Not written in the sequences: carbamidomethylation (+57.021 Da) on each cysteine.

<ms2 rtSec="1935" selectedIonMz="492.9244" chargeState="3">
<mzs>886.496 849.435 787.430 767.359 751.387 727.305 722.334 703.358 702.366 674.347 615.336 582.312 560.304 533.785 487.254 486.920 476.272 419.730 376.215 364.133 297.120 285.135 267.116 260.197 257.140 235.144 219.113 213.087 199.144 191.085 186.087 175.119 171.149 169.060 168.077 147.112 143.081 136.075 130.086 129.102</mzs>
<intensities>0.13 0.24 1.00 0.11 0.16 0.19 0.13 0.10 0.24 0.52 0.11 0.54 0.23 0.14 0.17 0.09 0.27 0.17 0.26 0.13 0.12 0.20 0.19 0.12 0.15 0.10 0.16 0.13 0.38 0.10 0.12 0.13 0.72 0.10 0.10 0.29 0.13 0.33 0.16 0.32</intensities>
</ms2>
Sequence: QGQPDLSPPERPR
How sure: 99%
Modified residues: none | Monoisotopic mass: 1475.7481 Da | Matched intensity: 23% | Backbone bonds with an ion: 7 of 12 | Protein: NADH dehydrogenase [ubiquinone] flavoprotein 3, mitochondrial isoform X1 (NDUFV3, A0A6J2CEE1) | Protein positions: 215-227 | Taxon: Zalophus californianus | Precursor neutral mass: 1475.751 Da | Order not shown by the fragments: Q1-G2, P8-P12
Marked peaks:
ion	m/z
y1 +R	175.119
y6^2	376.215
y7^2 +S	419.730
y8^2 +L	476.272
y9^2 +D	533.785
y10^2 +P	582.312
b2 +QG	186.087
b2-18	168.077
b2-17	169.060
b3-17	297.120
precursor-18^3	486.920

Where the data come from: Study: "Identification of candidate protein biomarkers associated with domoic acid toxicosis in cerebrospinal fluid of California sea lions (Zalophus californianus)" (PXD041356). This sample is of Zalophus californianus origin. Protease: trypsin. These spectra were measured on Orbitrap Fusion Lumos.